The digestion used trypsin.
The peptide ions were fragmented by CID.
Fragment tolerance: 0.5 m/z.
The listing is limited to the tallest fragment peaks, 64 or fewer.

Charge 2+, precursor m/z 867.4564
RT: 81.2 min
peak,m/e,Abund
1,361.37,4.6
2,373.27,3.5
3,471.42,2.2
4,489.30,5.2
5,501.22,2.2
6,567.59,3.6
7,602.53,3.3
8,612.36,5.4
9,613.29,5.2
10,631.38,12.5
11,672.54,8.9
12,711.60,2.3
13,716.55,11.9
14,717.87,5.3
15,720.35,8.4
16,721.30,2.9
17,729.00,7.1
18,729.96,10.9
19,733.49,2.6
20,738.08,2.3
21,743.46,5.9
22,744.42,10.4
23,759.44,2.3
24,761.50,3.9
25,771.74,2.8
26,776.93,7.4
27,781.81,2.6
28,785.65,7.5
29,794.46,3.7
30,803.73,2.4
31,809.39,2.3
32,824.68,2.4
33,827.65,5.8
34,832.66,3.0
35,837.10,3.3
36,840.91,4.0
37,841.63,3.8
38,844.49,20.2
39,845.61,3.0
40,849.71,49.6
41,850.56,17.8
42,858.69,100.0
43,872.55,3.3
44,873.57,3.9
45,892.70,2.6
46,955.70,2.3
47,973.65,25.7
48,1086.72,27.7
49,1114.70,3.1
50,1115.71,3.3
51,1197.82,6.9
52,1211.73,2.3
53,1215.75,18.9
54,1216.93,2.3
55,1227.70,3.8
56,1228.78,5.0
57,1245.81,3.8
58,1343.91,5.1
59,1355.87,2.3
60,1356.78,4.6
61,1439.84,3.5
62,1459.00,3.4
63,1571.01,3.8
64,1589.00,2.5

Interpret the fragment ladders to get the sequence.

For precursor m/z 867.4564 and charge 2+: neutral mass 1732.898 Da.

y series | from C-terminus | start H2O + H+ (19.018):
y 361.37: +342.35 = maybe R + W; order not shown
y 489.30: +127.93 = K/Q
y 602.53: +113.23 = L/I
y 716.55: +114.02 = N
y 844.49: +127.94 = K/Q
y 973.65: +129.16 = E
y 1086.72: +113.07 = L/I
y 1215.75: +129.03 = E
y 1343.91: +128.16 = K/Q
y 1459.00: +115.09 = D
From the last y ion to the intact peptide (MH+): 274.91 = maybe C(+57.02) + D, or F + K/Q, or K/Q + M(+15.99); order not shown

b series, N-terminal end first, starting from the mass of a proton (1.007):
b 761.50: +760.49 = a stretch of undetermined residues
b 1245.81: +484.31 = a stretch of undetermined residues

From these steps alone: [gap 274.91]D(K/Q)ELE(K/Q)NL(K/Q)[gap 342.35]. Leu and Ile weigh the same, so both are written L.

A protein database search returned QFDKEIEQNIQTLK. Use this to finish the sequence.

Gap 274.91 -> QF (275.127)
Gap 342.35 -> TLK (342.227)
Whole peptide: calculated 1732.900 Da, measured 1732.898.

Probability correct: 0.99
Identified fragments:
ion	m/z
precursor-H2O^2+	858.69
y9	1086.72
y8	973.65
y7	844.49
y10	1215.75
b5-NH3	631.38
y6	716.55
y12^2+	729.96
b6-NH3	744.42
y11^2+	672.54
y10-H2O	1197.82
b6-H2O	743.46
y4	489.30
y11	1343.91
y3	361.37
b11-NH3	1356.78
b6	761.50
b7-NH3	873.57
b10	1245.81
b10-H2O	1227.70
b3-H2O	373.27
y12	1459.00
b7-H2O	872.55
y5	602.53
b9-H2O	1114.70
y7 isotope	845.61
a6	733.49
y13-NH3	1589.00
y10 isotope	1216.93
b11-H2O	1355.87
y8-H2O	955.70
y4-H2O	471.42